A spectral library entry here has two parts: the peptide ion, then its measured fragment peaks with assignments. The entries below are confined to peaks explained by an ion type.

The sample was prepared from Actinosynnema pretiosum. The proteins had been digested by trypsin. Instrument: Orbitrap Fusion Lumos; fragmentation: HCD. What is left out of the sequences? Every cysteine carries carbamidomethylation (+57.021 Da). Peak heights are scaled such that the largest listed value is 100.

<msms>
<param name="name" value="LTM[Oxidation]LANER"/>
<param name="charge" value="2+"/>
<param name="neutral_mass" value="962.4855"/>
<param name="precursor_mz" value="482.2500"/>
<m_z>112.086 158.092 175.119 187.144 197.128 215.139 287.132 304.161 401.177 418.206 472.214 489.238 585.296 602.325 685.361 749.367 786.410 850.410</m_z>
<I>5 16 58 23 11 6 10 9 15 17 9 70 6 100 78 8 33 19</I>
<ann>"immonium R-NH3" "y1-NH3" "y1" "a2" "b2-H2O" "b2" "y2-NH3" "y2" "y3-NH3" "y3" "y4-NH3" "y4" "y5-NH3" "y5" "y6-CH4SO" "y6" "y7-CH4SO" "y7"</ann>
</msms>
Confidence: 99%

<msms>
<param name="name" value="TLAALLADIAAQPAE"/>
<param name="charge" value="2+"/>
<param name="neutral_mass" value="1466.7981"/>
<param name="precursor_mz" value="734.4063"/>
<m_z>101.071 141.102 143.081 148.060 169.097 185.128 187.144 200.103 201.087 201.123 215.139 219.097 229.117 256.165 268.165 271.140 286.176 298.139 298.212 300.155 316.150 339.202 357.213 369.249 371.192 413.238 426.197 442.302 452.286 470.297 565.373 583.382 636.409 751.434 769.444</m_z>
<I>6 37 6 11 63 15 37 6 5 5 37 43 6 31 14 5 45 15 9 32 100 28 37 15 18 12 12 10 33 25 15 11 8 7 23</I>
<ann>"immonium Q" "internal-PA-CO" "internal-AA" "y1" "internal-PA" "internal-LA" "a2" "internal-AQ" "y2-H2O" "internal-DI-CO" "b2" "y2" "internal-DI" "internal-LAA" "b3-H2O" "internal-AAQ" "b3" "y3-H2O" "internal-ALL" "internal-LAD" "y3" "b4-H2O" "b4" "internal-LAAL" "internal-ADIA" "internal-LLAD" "y4-H2O" "a5" "b5-H2O" "b5" "b6-H2O" "b6" "b7-H2O" "b8-H2O" "b8"</ann>
</msms>
Confidence: 99%

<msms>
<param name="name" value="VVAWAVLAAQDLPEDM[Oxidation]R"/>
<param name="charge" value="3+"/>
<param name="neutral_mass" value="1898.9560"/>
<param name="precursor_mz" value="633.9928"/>
<m_z>159.092 171.149 175.119 199.144 258.156 270.179 284.197 315.130 322.154 329.160 332.141 342.130 355.232 357.191 373.185 386.168 456.261 502.225 527.297 566.227 599.276 626.364 663.276 712.360 827.391 1026.480 1097.516 1210.607</m_z>
<I>20 32 15 24 72 13 14 14 27 31 14 11 11 17 13 6 7 10 24 8 100 11 47 31 22 10 10 7</I>
<ann>"immonium W" "a2" "y1" "b2" "y2-CH4SO" "b3" "internal-AVL" "internal-AQD" "y2" "internal-AWA" "y5++" "internal-PED" "internal-AVLA" "internal-VAW" "y3-CH4SO" "internal-AAQD" "b4" "y4-CH4SO" "b5" "y4" "y5-CH4SO" "b6" "y5" "y6-CH4SO" "y7-CH4SO" "y9-CH4SO" "y10-CH4SO" "y11-CH4SO"</ann>
</msms>
Confidence: 99%

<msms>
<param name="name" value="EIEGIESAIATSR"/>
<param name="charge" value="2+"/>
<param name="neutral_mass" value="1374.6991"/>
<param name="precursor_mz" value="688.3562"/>
<m_z>102.055 143.117 158.092 159.076 169.061 171.112 175.119 187.071 215.138 225.123 243.133 245.123 254.149 262.150 270.107 272.159 282.145 288.118 300.155 346.172 354.165 363.198 401.205 411.187 417.210 429.197 434.235 547.320 618.358 705.387 816.418 834.430 947.510 1004.536 1115.566 1133.575</m_z>
<I>20 9 9 5 5 6 31 24 100 22 19 11 12 9 10 10 8 10 11 10 12 8 5 14 8 5 28 23 20 59 19 87 13 51 12 42</I>
<ann>"a1" "internal-GI-CO" "y1-NH3" "internal-SA" "internal-EG-H2O" "internal-GI" "y1" "internal-EG" "a2" "b2-H2O" "b2" "y2-NH3" "internal-SAI-H2O" "y2" "internal-ESA-H2O" "internal-SAI" "internal-IEG-H2O" "internal-ESA" "internal-IEG" "y3-NH3" "b3-H2O" "y3" "a4" "b4-H2O" "y4-NH3" "b4" "y4" "y5" "y6" "y7" "y8-H2O" "y8" "y9" "y10" "y11-H2O" "y11"</ann>
</msms>
Confidence: 99%